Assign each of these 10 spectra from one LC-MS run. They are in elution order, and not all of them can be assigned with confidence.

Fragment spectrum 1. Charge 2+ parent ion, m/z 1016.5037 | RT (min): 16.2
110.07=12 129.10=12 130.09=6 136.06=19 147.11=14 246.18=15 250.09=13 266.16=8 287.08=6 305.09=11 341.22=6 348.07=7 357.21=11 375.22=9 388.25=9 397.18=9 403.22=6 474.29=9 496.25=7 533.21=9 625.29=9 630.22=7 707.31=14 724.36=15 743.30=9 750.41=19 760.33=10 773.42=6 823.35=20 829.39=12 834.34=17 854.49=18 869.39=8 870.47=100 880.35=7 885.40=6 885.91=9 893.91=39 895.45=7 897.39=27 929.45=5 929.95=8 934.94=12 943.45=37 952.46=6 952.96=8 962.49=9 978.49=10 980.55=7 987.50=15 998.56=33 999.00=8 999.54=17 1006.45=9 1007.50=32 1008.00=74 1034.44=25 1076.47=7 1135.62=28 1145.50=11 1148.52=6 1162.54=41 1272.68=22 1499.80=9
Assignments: nothing assigned
Hits: no peptide assigned

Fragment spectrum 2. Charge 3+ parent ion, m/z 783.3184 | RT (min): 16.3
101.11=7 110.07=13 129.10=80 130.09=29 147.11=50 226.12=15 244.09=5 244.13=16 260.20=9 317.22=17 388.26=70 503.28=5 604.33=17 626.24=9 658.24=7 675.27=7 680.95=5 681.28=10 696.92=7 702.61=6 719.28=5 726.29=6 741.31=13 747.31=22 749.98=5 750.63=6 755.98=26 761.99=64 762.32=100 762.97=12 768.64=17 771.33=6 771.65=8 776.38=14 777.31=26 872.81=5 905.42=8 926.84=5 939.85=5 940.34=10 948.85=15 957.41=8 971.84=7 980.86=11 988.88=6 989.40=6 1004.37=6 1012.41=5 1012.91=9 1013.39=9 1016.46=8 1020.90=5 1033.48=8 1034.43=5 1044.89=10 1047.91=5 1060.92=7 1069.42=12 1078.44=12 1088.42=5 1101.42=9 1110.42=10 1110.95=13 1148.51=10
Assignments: y1 at 147.11 | y2 at 260.20 | y3 at 317.22 | y4 at 388.26 | y5 at 503.28 | y6 at 604.33 | y8 at 776.38 | y9 at 905.42 | y10 at 1033.48 | y13²⁺ at 726.29 | y18²⁺ at 988.88 | y20²⁺ at 1110.42 | b2 at 244.13 | b9 at 1034.43 | b11²⁺ at 658.24 | b15²⁺ at 872.81 | b17²⁺ at 980.86 | b19²⁺ at 1044.89 | b20²⁺ at 1101.42 | y1-H2O at 129.10 | y1-NH3 at 130.09 | y10-NH3 at 1016.46 | b2-H2O at 226.12 | b17-H2O²⁺ at 971.84 | a1 at 101.11 | precursor-CH4SO³⁺ at 761.99 | precursor-H2O³⁺ at 777.31 | internal DQ at 244.09 | H immonium at 110.07 | precursor-CH4SO³⁺ iso1 at 762.32
Hits:
1) KDQGGYTM[+15.9949]HQDQEGDTDAGLK with a calcium ion in place of two protons (+37.947 Da) (unlocalised) [strong]

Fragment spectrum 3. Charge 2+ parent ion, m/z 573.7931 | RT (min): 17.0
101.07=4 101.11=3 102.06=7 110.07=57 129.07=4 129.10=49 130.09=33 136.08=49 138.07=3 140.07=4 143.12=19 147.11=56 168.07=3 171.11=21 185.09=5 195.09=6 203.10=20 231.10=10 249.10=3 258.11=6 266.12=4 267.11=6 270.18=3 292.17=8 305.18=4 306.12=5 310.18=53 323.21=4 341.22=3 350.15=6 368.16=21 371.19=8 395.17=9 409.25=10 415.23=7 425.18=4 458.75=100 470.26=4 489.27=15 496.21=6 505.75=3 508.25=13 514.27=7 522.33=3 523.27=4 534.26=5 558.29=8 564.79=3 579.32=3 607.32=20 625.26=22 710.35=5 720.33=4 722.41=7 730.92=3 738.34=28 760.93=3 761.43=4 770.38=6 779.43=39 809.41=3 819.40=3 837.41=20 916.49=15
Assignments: nothing assigned
Hits: unidentified

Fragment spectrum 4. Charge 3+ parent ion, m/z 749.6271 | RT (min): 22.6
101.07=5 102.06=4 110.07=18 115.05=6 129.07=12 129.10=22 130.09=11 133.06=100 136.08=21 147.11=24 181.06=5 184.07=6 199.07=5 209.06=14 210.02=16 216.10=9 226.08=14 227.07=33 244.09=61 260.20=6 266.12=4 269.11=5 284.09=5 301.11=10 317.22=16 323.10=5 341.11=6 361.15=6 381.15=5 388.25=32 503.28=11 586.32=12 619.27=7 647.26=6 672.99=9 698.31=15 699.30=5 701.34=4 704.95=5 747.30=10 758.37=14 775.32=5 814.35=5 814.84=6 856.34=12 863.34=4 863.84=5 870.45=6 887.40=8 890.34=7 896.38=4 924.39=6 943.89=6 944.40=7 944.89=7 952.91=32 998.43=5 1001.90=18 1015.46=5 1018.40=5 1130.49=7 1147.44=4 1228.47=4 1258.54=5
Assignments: y1 at 147.11 | y2 at 260.20 | y3 at 317.22 | y4 at 388.25 | y5 at 503.28 | y8 at 856.34 | y11 at 1228.47 | y13²⁺ at 747.30 | y15²⁺ at 863.34 | y18²⁺ at 1001.90 | b2 at 244.09 | b3 at 301.11 | b8 at 890.34 | b9 at 1018.40 | y1-H2O at 129.10 | y1-NH3 at 130.09 | y6-H3PO4 at 586.32 | y7-H3PO4 at 701.34 | y8-H3PO4 at 758.37 | y9-H3PO4 at 887.40 | y10-H3PO4 at 1015.46 | y11-H3PO4 at 1130.49 | y12-H3PO4 at 1258.54 | y13-H3PO4²⁺ at 698.31 | y15-H3PO4²⁺ at 814.35 | y17-H3PO4²⁺ at 924.39 | y18-H3PO4²⁺ at 952.91 | b2-H2O at 226.08 | b2-NH3 at 227.07 | b3-NH3 at 284.09 | b4-NH3 at 341.11 | a2 at 216.10 | internal GG at 115.05 | internal AG at 129.07 | internal HQ at 266.12 | internal MH at 269.11 | internal HQD at 381.15 | Q immonium at 101.07 | E immonium at 102.06 | H immonium at 110.07 | Y immonium at 136.08 | y15-H3PO4²⁺ iso1 at 814.84 | y15²⁺ iso1 at 863.84
Hits:
1) DQGGYTMHQDQEGDT[+79.9663]DAGLK as its M+1 isotope [very strong]

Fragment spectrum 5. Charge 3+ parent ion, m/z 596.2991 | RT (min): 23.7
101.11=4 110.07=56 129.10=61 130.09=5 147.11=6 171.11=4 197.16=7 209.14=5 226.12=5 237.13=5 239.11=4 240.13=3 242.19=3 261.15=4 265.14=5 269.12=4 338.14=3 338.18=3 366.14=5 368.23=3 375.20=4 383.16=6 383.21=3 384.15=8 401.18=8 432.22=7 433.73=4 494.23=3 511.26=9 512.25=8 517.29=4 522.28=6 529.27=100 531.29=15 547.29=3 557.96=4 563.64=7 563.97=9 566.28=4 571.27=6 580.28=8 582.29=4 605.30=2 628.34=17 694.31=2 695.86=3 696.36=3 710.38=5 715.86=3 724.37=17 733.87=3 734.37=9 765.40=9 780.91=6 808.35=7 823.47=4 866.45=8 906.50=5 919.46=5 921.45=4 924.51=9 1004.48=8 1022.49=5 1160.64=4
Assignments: y1 at 147.11 | y2 at 261.15 | y4 at 375.20 | y5 at 432.22 | y6 at 529.27 | y6²⁺ at 265.14 | y7 at 628.34 | y8 at 765.40 | y9 at 866.45 | y9²⁺ at 433.73 | y11²⁺ at 547.29 | b2 at 242.19 | b6 at 694.31 | b7 at 808.35 | b8 at 921.45 | b9 at 1022.49 | b10²⁺ at 580.28 | y1-H2O at 129.10 | y1-NH3 at 130.09 | y6-NH3 at 512.25 | y14-H3PO4²⁺ at 695.86 | y15-H3PO4²⁺ at 724.37 | y16-H3PO4²⁺ at 780.91 | b4-H3PO4 at 368.23 | b7-H3PO4 at 710.38 | b8-H3PO4 at 823.47 | b9-H3PO4 at 924.51 | b9-H2O at 1004.48 | b10-H3PO4²⁺ at 531.29 | b10-H2O²⁺ at 571.27 | b11-H3PO4 at 1160.64 | a1 at 101.11 | precursor-H3PO4³⁺ at 563.64 | internal IG at 171.11 | internal HV-CO at 209.14 | internal HV at 237.13 | internal TH at 239.11 | internal PGGG at 269.12 | internal THV at 338.18 | H immonium at 110.07 | precursor-H3PO4³⁺ iso1 at 563.97 | y14-H3PO4²⁺ iso1 at 696.36
Hits:
1) KIGS[+79.9663]LDNITHVPGGGNK [very strong]

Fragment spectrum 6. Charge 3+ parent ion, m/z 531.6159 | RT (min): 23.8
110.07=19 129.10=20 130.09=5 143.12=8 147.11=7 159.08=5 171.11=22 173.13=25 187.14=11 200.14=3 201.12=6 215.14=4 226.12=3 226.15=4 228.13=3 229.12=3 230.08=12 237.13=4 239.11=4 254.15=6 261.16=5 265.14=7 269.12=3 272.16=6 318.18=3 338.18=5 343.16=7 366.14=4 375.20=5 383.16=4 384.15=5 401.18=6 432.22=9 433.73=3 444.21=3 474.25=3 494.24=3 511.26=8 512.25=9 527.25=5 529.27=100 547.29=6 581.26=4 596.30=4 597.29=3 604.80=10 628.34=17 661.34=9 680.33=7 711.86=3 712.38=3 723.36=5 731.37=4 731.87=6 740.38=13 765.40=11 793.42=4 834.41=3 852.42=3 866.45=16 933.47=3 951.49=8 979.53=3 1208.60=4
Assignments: nothing assigned
Hits: unassigned

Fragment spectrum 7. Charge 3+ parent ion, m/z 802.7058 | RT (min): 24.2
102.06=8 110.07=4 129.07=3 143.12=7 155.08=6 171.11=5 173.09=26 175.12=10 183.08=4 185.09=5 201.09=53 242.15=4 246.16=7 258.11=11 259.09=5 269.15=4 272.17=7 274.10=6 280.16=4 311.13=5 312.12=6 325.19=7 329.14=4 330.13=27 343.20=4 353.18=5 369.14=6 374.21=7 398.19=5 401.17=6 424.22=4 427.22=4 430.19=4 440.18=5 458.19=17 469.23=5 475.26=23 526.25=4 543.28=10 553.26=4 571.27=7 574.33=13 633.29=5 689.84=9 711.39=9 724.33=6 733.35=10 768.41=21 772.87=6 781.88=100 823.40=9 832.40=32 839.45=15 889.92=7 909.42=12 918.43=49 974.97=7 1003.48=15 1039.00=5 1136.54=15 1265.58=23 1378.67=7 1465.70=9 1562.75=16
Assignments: y1 at 175.12 | y2 at 246.16 | y3 at 374.21 | y4 at 475.26 | y5 at 574.33 | y6 at 711.39 | y7 at 768.41 | y8 at 839.45 | y11 at 1136.54 | y12 at 1265.58 | y12²⁺ at 633.29 | y13 at 1378.67 | y13²⁺ at 689.84 | y14 at 1465.70 | y14²⁺ at 733.35 | y15 at 1562.75 | y15²⁺ at 781.88 | y16²⁺ at 832.40 | y17²⁺ at 889.92 | y18²⁺ at 918.43 | y19²⁺ at 974.97 | y20²⁺ at 1003.48 | y21²⁺ at 1039.00 | b2 at 201.09 | b3 at 330.13 | b4 at 401.17 | b5 at 458.19 | b6 at 571.27 | y15-H2O²⁺ at 772.87 | y16-H2O²⁺ at 823.40 | y18-H2O²⁺ at 909.42 | b2-H2O at 183.08 | b3-H2O at 312.12 | b5-H2O at 440.18 | b6-H2O at 553.26 | a2 at 173.09 | a5 at 430.19 | a6 at 543.28 | internal AG at 129.07 | internal GI-CO at 143.12 | internal GI at 171.11 | internal PS at 185.09 | internal AGI at 242.15 | internal EAG at 258.11 | internal EE at 259.09 | internal GDT at 274.10 | internal E[-18.0106]AAG at 311.13 | internal DE[-18.0106]AA at 369.14 | internal PSLE at 427.22 | E immonium at 102.06 | H immonium at 110.07
Hits:
1) AEEAGIGDTPSLEDE[-18.0106]AAGHVTQAR [weak]
2) AEEAGIGDTPSLED[-18.0106]EAAGHVTQAR [weak]
These differ only in where the modification sits.

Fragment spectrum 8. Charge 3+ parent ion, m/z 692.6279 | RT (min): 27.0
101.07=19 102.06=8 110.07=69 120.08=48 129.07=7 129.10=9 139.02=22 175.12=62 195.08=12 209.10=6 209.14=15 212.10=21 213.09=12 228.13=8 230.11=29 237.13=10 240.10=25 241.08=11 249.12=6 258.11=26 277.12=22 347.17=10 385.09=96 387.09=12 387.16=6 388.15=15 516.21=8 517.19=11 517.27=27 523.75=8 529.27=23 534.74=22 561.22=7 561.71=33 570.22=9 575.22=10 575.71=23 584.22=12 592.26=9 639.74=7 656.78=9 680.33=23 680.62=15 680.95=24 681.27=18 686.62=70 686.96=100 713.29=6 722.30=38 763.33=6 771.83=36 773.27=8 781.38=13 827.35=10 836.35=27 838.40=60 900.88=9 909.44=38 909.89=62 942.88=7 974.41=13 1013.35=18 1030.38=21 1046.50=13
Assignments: y1 at 175.12 | y3 at 347.17 | y5 at 517.27 | y6 at 680.33 | y7 at 781.38 | y8 at 838.40 | y9 at 909.44 | y10 at 1046.50 | y10²⁺ at 523.75 | y12²⁺ at 656.78 | y13²⁺ at 722.30 | y14²⁺ at 771.83 | y15²⁺ at 836.35 | y16²⁺ at 909.89 | y17²⁺ at 974.41 | b2 at 258.11 | b8 at 1030.38 | b9²⁺ at 584.22 | y13-H2O²⁺ at 713.29 | y15-H2O²⁺ at 827.35 | y16-H2O²⁺ at 900.88 | b2-H2O at 240.10 | b2-NH3 at 241.08 | b3-H2O at 387.16 | b3-NH3 at 388.15 | b4-H2O at 516.21 | b4-NH3 at 517.19 | b8-NH3 at 1013.35 | b9-H2O²⁺ at 575.22 | b9-NH3²⁺ at 575.71 | b11-NH3²⁺ at 639.74 | b17-NH3²⁺ at 942.88 | a1 at 101.07 | a2 at 230.11 | precursor-H2O³⁺ at 686.62 | precursor-NH3³⁺ at 686.96 | internal AG at 129.07 | internal HA at 209.10 | internal GLG at 228.13 | internal EF-CO at 249.12 | internal EF at 277.12 | E immonium at 102.06 | H immonium at 110.07 | F immonium at 120.08
Hits:
1) QEFEVMEDHAGTYGLGDR + a sodium ion in place of a proton (+21.982 Da) (site open) [strong]

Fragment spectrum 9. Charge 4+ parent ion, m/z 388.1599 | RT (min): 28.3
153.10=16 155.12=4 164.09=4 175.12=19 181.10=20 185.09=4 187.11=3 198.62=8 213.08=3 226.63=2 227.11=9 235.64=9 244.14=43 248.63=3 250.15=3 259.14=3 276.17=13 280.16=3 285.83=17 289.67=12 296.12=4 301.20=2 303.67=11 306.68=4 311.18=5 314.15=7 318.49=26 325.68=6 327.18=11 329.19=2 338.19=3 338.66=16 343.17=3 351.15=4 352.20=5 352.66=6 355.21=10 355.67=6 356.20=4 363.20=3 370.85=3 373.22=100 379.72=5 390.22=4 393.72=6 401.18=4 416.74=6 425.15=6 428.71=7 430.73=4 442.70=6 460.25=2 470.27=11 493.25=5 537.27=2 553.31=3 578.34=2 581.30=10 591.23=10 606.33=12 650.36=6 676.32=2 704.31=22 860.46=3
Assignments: y1 at 175.12 | y2 at 276.17 | y3 at 373.22 | y3²⁺ at 187.11 | y4 at 470.27 | y4²⁺ at 235.64 | b2 at 244.14 | b3 at 425.15 | b3²⁺ at 213.08 | y2-NH3 at 259.14 | y3-H2O at 355.21 | y4-H2O²⁺ at 226.63 | y5-H3PO4 at 553.31 | y6-H3PO4 at 650.36 | y6-H3PO4²⁺ at 325.68 | b2-NH3 at 227.11 | b3-H3PO4 at 327.18 | b3-H3PO4²⁺ at 164.09 | b5-H3PO4 at 591.23 | b5-H3PO4²⁺ at 296.12 | b6-H3PO4 at 704.31 | b6-H3PO4²⁺ at 352.66 | b7-H3PO4²⁺ at 401.18
Hits:
1) SRT[+79.9663]PS[+79.9663]LPT[+79.9663]PPTR [very strong]

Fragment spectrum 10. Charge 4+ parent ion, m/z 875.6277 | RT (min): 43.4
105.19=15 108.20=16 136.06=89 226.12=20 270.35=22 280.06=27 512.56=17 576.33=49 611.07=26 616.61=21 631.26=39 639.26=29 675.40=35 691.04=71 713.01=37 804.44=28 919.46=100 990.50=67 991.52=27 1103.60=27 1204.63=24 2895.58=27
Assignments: y6 at 576.33 | y7 at 675.40 | y8 at 804.44 | y9 at 919.46 | y10 at 990.50 | y11 at 1103.60 | y12 at 1204.63 | b5 at 631.26 | internal PQ at 226.12
Hits:
1) HLS[+79.9663]NVSS[+79.9663]TGSIDM[+15.9949]VDS[+79.9663]PQLATLADEVSASLAK [very weak]
2) HLS[+79.9663]NVSSTGS[+79.9663]IDM[+15.9949]VDS[+79.9663]PQLATLADEVSASLAK [very weak]
3) HLS[+79.9663]NVSST[+79.9663]GSIDM[+15.9949]VDS[+79.9663]PQLATLADEVSASLAK [very weak]
4) HLS[+79.9663]NVS[+79.9663]STGSIDM[+15.9949]VDS[+79.9663]PQLATLADEVSASLAK [very weak]
These differ only in where the modification sits.

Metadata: organism=Homo sapiens. Recorded for this sample: material: recombinant tau 0N4R protein; genotype: wild type tau; treatment: PKA then SAPK4 phosphorylation. The sample was digested using trypsin. Mass spectrometer: Q Exactive.